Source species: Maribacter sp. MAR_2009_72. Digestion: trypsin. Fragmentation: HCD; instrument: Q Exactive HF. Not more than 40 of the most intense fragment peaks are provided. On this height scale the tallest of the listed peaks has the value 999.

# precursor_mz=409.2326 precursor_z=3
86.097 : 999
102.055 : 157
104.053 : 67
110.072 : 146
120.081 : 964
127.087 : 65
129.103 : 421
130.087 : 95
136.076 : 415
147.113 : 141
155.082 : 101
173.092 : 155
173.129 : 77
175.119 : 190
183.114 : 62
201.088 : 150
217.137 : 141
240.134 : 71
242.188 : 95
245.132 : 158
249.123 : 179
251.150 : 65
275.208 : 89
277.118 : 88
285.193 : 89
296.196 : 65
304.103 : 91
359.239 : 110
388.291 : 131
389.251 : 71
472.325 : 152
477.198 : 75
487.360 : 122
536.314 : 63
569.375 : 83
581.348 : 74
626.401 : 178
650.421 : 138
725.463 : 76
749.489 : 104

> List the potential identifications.
FEAEVYVLKK
Assignment confidence: high

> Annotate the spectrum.
86.10 = imm. L/I; 102.06 = imm. E; 120.08 = imm. F; 129.10 = y(1)-H2O; 130.09 = y(1)-NH3; 136.08 = imm. Y; 147.11 = y(1); 173.09 = int EA-CO; 201.09 = int EA; 242.19 = int LK; 249.12 = a(2); 275.21 = y(2); 277.12 = b(2); 388.29 = y(3); 477.20 = b(4); 487.36 = y(4); 650.42 = y(5); 749.49 = y(6)
Probably co-isolated: GSIMLVGPLLAR [z=3] - 175.12 = y(1); 359.24 = y(3); 472.33 = y(4); 569.38 = y(5); 626.40 = y(6); 725.46 = y(7)